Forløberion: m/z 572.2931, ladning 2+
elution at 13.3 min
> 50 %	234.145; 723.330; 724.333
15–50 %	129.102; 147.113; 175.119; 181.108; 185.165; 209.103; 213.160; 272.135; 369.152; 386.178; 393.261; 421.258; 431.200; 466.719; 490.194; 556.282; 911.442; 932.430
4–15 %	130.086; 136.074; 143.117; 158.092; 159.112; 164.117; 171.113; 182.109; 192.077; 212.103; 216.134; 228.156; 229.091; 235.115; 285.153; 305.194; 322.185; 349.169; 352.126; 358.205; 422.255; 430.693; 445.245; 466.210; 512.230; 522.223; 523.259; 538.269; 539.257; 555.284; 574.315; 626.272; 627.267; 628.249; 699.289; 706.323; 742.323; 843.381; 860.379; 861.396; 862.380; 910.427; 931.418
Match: VIAHPNYDSK (almost certain, 99%)
Calculated monoisotopic mass: 1142.5720 Da; Error: -0.3 ppm; Matched intensity: 34%; Protein: Transmembrane serine protease 2 (TMPRSS2, A0A9L0T1K7); Position in protein: 329-338; Order not fixed by the main ion series: V1-I2
Peak labels: y1 (147.11), y2 (234.15), y3 (349.17), y4 (512.23), y5 (626.27), y6 (723.33), y7 (860.38), y7^2 (430.69), y8 (931.42), y8^2 (466.21), b2 (213.16), b4 (421.26), b8 (910.43), y1-H2O (129.10), y1-NH3 (130.09), y2-H2O (216.13), a2 (185.17), internal-IAH (322.19), immonium Y (136.07)

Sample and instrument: The sample was obtained from Equus caballus. Recorded for this sample: material: seminal plasma. Digested with trypsin. Instrument used: Q Exactive HF. Fragmentation used: HCD.